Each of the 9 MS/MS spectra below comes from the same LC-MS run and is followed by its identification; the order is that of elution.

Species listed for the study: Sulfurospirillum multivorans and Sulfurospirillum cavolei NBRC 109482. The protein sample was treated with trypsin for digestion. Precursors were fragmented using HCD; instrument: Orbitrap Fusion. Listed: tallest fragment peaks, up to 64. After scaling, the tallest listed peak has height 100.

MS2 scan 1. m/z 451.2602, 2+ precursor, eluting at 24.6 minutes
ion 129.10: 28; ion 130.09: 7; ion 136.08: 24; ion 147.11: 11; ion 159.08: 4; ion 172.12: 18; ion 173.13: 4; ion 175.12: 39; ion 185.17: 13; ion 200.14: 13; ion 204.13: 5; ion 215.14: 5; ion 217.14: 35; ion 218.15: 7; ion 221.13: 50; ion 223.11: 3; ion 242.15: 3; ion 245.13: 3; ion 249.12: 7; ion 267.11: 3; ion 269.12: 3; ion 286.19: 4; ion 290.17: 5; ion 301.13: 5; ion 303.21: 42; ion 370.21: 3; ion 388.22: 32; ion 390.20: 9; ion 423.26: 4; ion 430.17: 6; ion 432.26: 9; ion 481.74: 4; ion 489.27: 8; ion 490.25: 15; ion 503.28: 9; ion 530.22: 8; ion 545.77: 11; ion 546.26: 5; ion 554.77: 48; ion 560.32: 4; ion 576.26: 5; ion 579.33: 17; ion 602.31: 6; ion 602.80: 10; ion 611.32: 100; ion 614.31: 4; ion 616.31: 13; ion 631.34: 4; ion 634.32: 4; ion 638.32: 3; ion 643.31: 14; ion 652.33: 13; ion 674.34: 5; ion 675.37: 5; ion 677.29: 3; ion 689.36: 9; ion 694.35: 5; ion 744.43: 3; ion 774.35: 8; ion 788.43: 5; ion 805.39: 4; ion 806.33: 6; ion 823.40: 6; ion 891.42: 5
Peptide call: LVEHYLK - good, 90%
What each peak is:
- 147.11: y1
- 423.26: y3
- 560.32: y4
- 689.36: y5
- 788.43: y6
- 129.10: y1-H2O
- 130.09: y1-NH3
- 185.17: a2
- 136.08: Y immonium
Another precursor seems to contribute: MLEREDFEKR [z=3] - y1 175.12, b2 245.13, y2 303.21, y3 432.26, y4 579.33, y5 694.35, b6 774.35, y6 823.40

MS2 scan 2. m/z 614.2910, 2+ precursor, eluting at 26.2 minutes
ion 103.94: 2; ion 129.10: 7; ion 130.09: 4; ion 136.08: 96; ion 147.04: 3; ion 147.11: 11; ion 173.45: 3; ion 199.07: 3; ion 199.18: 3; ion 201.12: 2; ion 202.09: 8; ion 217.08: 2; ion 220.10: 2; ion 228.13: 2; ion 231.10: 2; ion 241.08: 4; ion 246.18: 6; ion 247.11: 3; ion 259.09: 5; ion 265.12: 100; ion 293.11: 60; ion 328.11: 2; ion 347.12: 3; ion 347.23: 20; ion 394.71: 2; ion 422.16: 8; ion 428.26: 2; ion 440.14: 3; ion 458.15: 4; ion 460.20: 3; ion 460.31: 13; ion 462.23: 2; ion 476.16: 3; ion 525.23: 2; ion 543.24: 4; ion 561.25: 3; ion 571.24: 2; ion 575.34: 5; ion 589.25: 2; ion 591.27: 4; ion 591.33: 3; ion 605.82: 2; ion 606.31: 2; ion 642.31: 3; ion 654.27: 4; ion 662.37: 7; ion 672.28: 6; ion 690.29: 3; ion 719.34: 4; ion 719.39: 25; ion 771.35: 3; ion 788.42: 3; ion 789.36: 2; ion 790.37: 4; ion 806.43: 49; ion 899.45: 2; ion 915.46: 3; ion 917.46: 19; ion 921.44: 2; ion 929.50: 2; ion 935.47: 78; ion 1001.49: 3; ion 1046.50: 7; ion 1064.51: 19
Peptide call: YEESGSDITVK - firm, 99%
What each peak is:
- 147.11: y1
- 246.18: y2
- 347.23: y3
- 460.31: y4
- 575.34: y5
- 662.37: y6
- 719.39: y7
- 806.43: y8
- 935.47: y9
- 1064.51: y10
- 293.11: b2
- 422.16: b3
- 129.10: y1-H2O
- 130.09: y1-NH3
- 788.42: y8-H2O
- 394.71: y8-H2O++
- 917.46: y9-H2O
- 1046.50: y10-H2O
- 265.12: a2
- 199.07: internal ES-H2O
- 201.12: internal TV
- 217.08: internal ES
- 231.10: internal EE-CO
- 241.08: internal EE-H2O
- 259.09: internal EE
- 347.12: internal SGSD
- 136.08: Y immonium

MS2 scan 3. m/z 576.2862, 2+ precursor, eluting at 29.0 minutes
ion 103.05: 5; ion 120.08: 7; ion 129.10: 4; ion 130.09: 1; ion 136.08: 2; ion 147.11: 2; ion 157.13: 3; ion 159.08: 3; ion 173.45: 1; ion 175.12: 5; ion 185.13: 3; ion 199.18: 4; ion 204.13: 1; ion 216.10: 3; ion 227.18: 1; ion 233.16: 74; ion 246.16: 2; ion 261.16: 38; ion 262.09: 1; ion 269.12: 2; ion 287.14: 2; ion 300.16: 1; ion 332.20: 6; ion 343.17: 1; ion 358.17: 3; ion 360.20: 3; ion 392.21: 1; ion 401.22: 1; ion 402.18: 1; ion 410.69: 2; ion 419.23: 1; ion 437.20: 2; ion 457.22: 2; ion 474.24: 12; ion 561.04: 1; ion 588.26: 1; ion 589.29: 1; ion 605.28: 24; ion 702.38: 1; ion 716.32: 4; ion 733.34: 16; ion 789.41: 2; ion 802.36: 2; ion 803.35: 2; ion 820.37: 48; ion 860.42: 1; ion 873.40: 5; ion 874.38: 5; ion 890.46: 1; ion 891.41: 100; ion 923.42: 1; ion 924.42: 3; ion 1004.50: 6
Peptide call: FLASQMNNAR - firm, 99%
What each peak is:
- 175.12: y1
- 246.16: y2
- 360.20: y3
- 474.24: y4
- 605.28: y5
- 733.34: y6
- 820.37: y7
- 410.69: y7++
- 891.41: y8
- 1004.50: y9
- 261.16: b2
- 332.20: b3
- 419.23: b4
- 343.17: y3-NH3
- 457.22: y4-NH3
- 588.26: y5-NH3
- 716.32: y6-NH3
- 802.36: y7-H2O
- 803.35: y7-NH3
- 402.18: y7-NH3++
- 873.40: y8-H2O
- 874.38: y8-NH3
- 437.20: y8-H2O++
- 401.22: b4-H2O
- 233.16: a2
- 157.13: internal LA-CO
- 159.08: internal AS
- 185.13: internal LA
- 216.10: internal SQ
- 269.12: internal ASQ-H2O
- 287.14: internal ASQ
- 120.08: F immonium

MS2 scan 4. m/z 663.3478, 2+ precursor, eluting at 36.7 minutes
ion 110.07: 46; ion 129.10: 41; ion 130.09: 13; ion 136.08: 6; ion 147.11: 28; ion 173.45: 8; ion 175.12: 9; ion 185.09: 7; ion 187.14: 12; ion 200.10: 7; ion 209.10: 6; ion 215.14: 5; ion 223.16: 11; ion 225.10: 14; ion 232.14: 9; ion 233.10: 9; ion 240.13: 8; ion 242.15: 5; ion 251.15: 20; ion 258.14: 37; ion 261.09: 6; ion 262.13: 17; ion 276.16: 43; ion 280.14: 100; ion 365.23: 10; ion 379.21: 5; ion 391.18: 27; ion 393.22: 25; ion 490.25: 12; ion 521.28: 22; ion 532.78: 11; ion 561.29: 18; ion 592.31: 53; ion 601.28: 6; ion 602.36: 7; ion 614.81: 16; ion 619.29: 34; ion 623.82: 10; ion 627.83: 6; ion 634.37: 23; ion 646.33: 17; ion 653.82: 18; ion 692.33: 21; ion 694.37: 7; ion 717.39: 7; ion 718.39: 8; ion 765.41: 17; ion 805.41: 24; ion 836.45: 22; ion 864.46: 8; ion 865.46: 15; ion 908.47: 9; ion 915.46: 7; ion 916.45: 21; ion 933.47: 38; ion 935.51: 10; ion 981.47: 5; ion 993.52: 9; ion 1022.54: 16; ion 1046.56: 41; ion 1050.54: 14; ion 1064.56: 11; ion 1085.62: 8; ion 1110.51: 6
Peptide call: AAHLQLMAVDEK - firm, 99%
What each peak is:
- 147.11: y1
- 276.16: y2
- 391.18: y3
- 490.25: y4
- 561.29: y5
- 692.33: y6
- 805.41: y7
- 933.47: y8
- 1046.56: y9
- 592.31: y10++
- 627.83: y11++
- 280.14: b3
- 393.22: b4
- 521.28: b5
- 634.37: b6
- 765.41: b7
- 836.45: b8
- 935.51: b9
- 1050.54: b10
- 129.10: y1-H2O
- 130.09: y1-NH3
- 258.14: y2-H2O
- 915.46: y8-H2O
- 916.45: y8-NH3
- 262.13: b3-H2O
- 365.23: a4
- 209.10: internal AH
- 223.16: internal HL-CO
- 242.15: internal LQ
- 251.15: internal HL
- 379.21: internal HLQ
- 110.07: H immonium

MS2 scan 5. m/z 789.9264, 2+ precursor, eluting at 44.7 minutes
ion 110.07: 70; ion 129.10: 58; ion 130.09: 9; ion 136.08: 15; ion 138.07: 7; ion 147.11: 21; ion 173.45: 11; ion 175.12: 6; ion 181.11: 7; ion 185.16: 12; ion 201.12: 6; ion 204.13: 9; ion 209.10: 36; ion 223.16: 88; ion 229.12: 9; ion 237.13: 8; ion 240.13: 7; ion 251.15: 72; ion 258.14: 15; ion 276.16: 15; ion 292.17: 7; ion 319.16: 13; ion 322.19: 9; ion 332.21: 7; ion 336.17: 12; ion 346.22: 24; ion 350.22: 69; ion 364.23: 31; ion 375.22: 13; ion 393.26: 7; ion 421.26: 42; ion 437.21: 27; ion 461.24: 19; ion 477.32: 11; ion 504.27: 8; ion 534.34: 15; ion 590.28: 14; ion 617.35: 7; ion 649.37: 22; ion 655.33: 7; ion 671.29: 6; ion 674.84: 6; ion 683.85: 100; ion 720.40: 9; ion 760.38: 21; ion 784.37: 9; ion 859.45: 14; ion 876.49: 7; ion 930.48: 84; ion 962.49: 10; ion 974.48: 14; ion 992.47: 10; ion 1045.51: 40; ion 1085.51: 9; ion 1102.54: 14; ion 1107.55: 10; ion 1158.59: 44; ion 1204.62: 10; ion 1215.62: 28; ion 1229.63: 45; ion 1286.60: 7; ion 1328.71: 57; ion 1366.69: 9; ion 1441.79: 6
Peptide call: HIILQDVGIEGQEK - firm, 99%
What each peak is:
- 147.11: y1
- 276.16: y2
- 461.24: y4
- 590.28: y5
- 760.38: y7
- 859.45: y8
- 974.48: y9
- 1102.54: y10
- 1215.62: y11
- 1328.71: y12
- 1441.79: y13
- 251.15: b2
- 364.23: b3
- 477.32: b4
- 720.40: b6
- 876.49: b8
- 129.10: y1-H2O
- 130.09: y1-NH3
- 258.14: y2-H2O
- 1085.51: y10-NH3
- 346.22: b3-H2O
- 223.16: a2
- 110.07: H immonium
Another precursor seems to contribute: IVHAIDPSELEVEK [z=2] - b3 350.22, y3 375.22, b4 421.26, y4 504.27, b5 534.34, y5 617.35, b6 649.37, y8 930.48, b9 962.49, y9 1045.51, y10 1158.59, b11 1204.62, y11 1229.63, y12 1366.69

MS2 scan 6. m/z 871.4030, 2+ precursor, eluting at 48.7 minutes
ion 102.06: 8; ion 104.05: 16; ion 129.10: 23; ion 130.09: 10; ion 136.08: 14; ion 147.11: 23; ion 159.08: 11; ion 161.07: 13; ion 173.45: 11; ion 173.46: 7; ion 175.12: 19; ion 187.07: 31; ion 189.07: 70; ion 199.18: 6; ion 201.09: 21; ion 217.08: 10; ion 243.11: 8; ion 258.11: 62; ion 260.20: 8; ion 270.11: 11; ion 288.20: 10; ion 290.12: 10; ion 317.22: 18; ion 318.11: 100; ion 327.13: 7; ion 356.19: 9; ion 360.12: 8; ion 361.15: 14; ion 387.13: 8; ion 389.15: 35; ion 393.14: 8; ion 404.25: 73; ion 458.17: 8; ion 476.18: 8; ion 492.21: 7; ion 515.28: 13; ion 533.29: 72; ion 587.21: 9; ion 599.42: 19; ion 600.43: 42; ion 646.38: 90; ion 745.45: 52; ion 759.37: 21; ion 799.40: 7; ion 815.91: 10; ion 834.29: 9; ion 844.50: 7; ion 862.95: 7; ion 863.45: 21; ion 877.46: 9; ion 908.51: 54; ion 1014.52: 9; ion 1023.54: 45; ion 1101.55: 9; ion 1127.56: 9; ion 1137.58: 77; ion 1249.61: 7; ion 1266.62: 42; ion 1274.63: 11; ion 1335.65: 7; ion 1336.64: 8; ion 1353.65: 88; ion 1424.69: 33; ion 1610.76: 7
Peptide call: MGEASENDYVIESGLK - firm, 99%
What each peak is:
- 147.11: y1
- 260.20: y2
- 317.22: y3
- 404.25: y4
- 533.29: y5
- 646.38: y6
- 745.45: y7
- 908.51: y8
- 1023.54: y9
- 1137.58: y10
- 1266.62: y11
- 1353.65: y12
- 1424.69: y13
- 1610.76: y15
- 189.07: b2
- 318.11: b3
- 389.15: b4
- 476.18: b5
- 834.29: b8
- 129.10: y1-H2O
- 130.09: y1-NH3
- 515.28: y5-H2O
- 1335.65: y12-H2O
- 1336.64: y12-NH3
- 458.17: b5-H2O
- 587.21: b6-H2O
- 161.07: a2
- 290.12: a3
- 361.15: a4
- 159.08: internal AS
- 187.07: internal GE
- 201.09: internal EA
- 217.08: internal SE
- 258.11: internal GEA
- 393.14: internal NDY
- 492.21: internal NDYV
- 102.06: E immonium
- 104.05: M immonium
- 136.08: Y immonium

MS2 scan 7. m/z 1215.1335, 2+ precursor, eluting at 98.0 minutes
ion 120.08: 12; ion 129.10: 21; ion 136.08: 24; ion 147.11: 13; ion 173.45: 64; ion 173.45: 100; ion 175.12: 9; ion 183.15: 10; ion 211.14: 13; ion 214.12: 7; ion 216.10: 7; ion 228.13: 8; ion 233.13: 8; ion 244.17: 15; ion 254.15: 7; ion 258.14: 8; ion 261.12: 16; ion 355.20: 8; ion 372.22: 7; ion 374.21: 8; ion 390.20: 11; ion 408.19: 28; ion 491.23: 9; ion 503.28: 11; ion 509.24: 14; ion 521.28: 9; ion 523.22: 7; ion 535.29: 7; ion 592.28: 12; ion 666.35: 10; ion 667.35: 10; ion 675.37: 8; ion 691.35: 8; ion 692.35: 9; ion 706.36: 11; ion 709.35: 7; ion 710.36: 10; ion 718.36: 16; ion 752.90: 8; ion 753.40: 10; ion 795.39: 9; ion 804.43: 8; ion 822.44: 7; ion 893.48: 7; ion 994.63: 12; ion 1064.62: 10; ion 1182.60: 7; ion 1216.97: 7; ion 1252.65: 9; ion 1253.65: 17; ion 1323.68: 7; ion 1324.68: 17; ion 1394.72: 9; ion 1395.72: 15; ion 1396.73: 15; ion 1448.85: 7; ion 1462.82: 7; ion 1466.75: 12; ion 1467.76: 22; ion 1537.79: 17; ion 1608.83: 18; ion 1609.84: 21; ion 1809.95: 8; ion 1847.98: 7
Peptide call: IPYFTTVAAAAAATTAIEYIQDK - firm, 99%
What each peak is:
- 147.11: y1
- 390.20: y3
- 503.28: y4
- 666.35: y5
- 795.39: y6
- 1252.65: y11
- 1323.68: y12
- 1394.72: y13
- 211.14: b2
- 374.21: b3
- 521.28: b4
- 822.44: b7
- 893.48: b8
- 129.10: y1-H2O
- 183.15: a2
- 214.12: internal AAA
- 408.19: internal PYF
- 509.24: internal PYFT
- 709.35: internal PYFTTV
- 120.08: F immonium
- 136.08: Y immonium

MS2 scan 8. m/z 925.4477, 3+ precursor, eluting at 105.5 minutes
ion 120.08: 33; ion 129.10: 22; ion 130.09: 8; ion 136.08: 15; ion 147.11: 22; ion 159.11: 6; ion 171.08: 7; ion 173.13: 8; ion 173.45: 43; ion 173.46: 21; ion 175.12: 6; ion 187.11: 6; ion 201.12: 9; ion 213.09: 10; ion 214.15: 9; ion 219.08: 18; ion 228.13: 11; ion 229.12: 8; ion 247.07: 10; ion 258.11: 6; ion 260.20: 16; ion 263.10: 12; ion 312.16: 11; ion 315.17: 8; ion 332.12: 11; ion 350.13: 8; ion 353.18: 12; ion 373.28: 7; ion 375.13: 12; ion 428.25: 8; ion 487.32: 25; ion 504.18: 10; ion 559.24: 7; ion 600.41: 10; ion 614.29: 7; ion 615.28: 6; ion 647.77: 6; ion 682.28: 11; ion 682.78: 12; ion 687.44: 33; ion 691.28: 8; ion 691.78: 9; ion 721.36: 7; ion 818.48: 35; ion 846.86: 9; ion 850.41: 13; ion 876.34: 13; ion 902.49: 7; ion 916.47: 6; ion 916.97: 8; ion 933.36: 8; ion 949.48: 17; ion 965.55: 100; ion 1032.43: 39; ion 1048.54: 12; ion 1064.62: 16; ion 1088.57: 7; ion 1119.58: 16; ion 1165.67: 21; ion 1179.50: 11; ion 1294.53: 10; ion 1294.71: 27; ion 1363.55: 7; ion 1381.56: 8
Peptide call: DMQEDKEGVFDSVETVFMSLNILK - firm, 99%
What each peak is:
- 147.11: y1
- 260.20: y2
- 373.28: y3
- 487.32: y4
- 600.41: y5
- 687.44: y6
- 818.48: y7
- 965.55: y8
- 1064.62: y9
- 1165.67: y10
- 1294.71: y11
- 247.07: b2
- 375.13: b3
- 504.18: b4
- 876.34: b7
- 933.36: b8
- 1032.43: b9
- 1179.50: b10
- 1294.53: b11
- 647.77: b11++
- 1381.56: b12
- 691.28: b12++
- 129.10: y1-H2O
- 130.09: y1-NH3
- 1363.55: b12-H2O
- 682.28: b12-H2O++
- 846.86: b15-H2O++
- 219.08: a2
- 159.11: internal SV-CO
- 173.13: internal TV-CO
- 187.11: internal SV
- 201.12: internal TV
- 228.13: internal LN
- 229.12: internal VE
- 258.11: internal QE
- 263.10: internal FD
- 315.17: internal KEG
- 332.12: internal FDS-H2O
- 350.13: internal FDS
- 428.25: internal SLNI
- 120.08: F immonium
- 682.78: b12-H2O++ M+1
- 691.78: b12++ M+1

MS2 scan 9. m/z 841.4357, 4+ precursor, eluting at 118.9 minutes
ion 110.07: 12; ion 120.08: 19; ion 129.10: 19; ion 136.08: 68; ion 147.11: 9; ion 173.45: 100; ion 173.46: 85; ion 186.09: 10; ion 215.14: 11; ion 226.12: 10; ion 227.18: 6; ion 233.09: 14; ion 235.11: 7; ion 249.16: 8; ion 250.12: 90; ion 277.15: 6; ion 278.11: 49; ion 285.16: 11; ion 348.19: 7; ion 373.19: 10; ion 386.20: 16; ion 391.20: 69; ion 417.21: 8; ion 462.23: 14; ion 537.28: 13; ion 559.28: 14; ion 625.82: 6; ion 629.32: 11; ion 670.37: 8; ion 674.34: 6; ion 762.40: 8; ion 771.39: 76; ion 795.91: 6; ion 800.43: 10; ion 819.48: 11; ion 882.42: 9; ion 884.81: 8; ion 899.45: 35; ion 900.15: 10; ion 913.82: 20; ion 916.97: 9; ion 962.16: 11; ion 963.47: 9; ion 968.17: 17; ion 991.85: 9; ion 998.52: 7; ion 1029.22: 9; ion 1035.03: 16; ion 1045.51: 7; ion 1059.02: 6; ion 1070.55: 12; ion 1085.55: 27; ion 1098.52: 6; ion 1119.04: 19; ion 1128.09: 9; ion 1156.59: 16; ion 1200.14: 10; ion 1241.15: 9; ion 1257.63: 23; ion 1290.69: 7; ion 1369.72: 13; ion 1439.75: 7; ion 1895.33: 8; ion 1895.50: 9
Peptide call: NYLAYSAVDIIAHVIEGYLTASVQPHFQSR - firm, 99%
What each peak is:
- 537.28: y4
- 674.34: y5
- 771.39: y6
- 386.20: y6++
- 899.45: y7
- 998.52: y8
- 1085.55: y9
- 1156.59: y10
- 1257.63: y11
- 629.32: y11++
- 795.91: y14++
- 916.97: y16++
- 1035.03: y18++
- 1070.55: y19++
- 1241.15: y22++
- 1290.69: y23++
- 1369.72: y25++
- 1029.22: y28+++
- 278.11: b2
- 391.20: b3
- 462.23: b4
- 991.85: b27+++
- 373.19: b3-H2O
- 250.12: a2
- 215.14: internal LT
- 226.12: internal QP
- 227.18: internal II
- 235.11: internal AY
- 249.16: internal YL-CO
- 277.15: internal YL
- 348.19: internal YLA
- 110.07: H immonium
- 120.08: F immonium
- 136.08: Y immonium